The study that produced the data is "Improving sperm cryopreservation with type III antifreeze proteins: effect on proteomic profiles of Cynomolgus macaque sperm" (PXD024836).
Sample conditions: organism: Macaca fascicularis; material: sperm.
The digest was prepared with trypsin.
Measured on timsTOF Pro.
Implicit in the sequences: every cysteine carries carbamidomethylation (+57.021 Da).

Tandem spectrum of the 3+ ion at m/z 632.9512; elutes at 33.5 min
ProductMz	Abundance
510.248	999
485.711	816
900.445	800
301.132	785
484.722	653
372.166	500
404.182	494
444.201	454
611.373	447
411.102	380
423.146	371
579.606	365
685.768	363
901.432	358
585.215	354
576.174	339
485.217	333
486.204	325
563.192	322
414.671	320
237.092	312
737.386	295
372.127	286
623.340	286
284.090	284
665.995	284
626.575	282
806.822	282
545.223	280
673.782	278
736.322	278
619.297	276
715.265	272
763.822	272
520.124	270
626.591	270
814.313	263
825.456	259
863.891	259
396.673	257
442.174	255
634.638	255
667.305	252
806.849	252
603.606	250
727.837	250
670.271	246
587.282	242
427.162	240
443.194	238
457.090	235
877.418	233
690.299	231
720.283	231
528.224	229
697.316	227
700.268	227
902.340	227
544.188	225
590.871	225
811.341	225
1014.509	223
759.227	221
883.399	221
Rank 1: YHAAPCN[Ammonia-loss]SIYNISFEK
Estimated confidence: 35%
Measured neutral mass: 1895.832 Da
What each peak is: 301.132 is b(2) | 372.166 is b(3) | 510.248 is y(4) | 623.340 is y(5) | 727.837 is y(12)++ | 737.386 is y(6) | 900.445 is y(7)